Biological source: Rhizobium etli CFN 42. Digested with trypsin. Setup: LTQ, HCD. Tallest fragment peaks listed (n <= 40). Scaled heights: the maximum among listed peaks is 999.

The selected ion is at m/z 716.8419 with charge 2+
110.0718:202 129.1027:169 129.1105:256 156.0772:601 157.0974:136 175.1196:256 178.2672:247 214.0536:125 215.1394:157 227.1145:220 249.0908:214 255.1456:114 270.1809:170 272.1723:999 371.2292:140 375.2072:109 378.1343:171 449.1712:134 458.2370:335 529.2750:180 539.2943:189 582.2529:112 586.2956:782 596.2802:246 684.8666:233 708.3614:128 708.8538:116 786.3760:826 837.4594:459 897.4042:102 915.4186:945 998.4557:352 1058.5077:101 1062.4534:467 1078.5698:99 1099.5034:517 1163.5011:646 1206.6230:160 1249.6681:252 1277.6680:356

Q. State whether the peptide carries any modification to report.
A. Yes, this peptide has oxidation on M5.

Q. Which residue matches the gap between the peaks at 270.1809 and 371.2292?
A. The spacing comes out at 101.0483. That corresponds to threonine (T), residue mass 101.0477.

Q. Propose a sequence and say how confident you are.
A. {"GVITM[Oxidation]EAEGAGEPR": "99%"}

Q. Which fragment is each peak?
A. 272.1723 [y2] | 915.4186 [y9] | 786.3760 [y8] | 586.2956 [y6] | 1163.5011 [y11] | 1099.5034 [y11-CH4SO] | 1062.4534 [y10] | 998.4557 [y10-CH4SO] | 458.2370 [y4] | 175.1196 [y1] | 249.0908 [int. TM[Oxidation]] | 529.2750 [y5] | 378.1343 [int. TM[Oxidation]E] | 270.1809 [b3] | 129.1027 [a2] | 215.1394 [int. IT] | 371.2292 [b4] | 157.0974 [b2] | 449.1712 [int. TM[Oxidation]EA] | 255.1456 [y2-NH3] | 582.2529 [y11++] | 897.4042 [y9-H2O]